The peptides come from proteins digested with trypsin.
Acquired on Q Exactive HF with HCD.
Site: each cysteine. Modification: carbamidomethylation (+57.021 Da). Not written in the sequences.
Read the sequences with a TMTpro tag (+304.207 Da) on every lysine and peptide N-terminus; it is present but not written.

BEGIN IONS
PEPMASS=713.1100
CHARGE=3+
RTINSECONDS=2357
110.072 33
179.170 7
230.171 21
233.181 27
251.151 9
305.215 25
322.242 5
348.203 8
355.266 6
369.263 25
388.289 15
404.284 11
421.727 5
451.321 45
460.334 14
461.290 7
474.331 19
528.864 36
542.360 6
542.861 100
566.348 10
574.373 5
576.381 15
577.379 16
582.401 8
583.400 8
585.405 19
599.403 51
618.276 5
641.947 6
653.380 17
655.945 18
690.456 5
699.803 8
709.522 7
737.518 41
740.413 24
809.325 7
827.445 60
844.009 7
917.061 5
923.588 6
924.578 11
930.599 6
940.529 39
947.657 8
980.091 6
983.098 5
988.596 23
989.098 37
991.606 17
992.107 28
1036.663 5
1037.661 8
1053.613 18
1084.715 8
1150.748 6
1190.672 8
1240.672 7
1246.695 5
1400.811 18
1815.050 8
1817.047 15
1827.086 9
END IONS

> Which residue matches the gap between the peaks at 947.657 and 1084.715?
Subtraction gives 137.058, which matches the residue mass of histidine (H) (137.059).

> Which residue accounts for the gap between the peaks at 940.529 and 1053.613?
The difference is 113.084, which corresponds to leucine or isoleucine (L/I), residue mass 113.084.

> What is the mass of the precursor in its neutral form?
2136.308 Da, the result of (m/z minus 1.00728) times 3.

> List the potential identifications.
KPLHLISSSDK (confidence 99%)

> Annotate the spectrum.
110.072: imm(H)
251.151: int(LH)
305.215: intact tag
348.203: int(PLH)
369.263: b1++
451.321: y1
461.290: int(PLHL)
474.331: b3++
542.861: b4++
566.348: y2
574.373: int(PLHLI)
599.403: b5++
653.380: y3
655.945: b6++
690.456: b7-H2O++
709.522: a1
737.518: b1
740.413: y4
827.445: y5
844.009: b10++
940.529: y6
947.657: b3
1053.613: y7
1084.715: b4
1190.672: y8
1400.811: y10

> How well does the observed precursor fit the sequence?
The theoretical m/z is 713.1102, which gives an error of -0.3 ppm.

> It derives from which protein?
Intermembrane lipid transfer protein VPS13C (VPS13C, Q709C8), residues 975 to 985.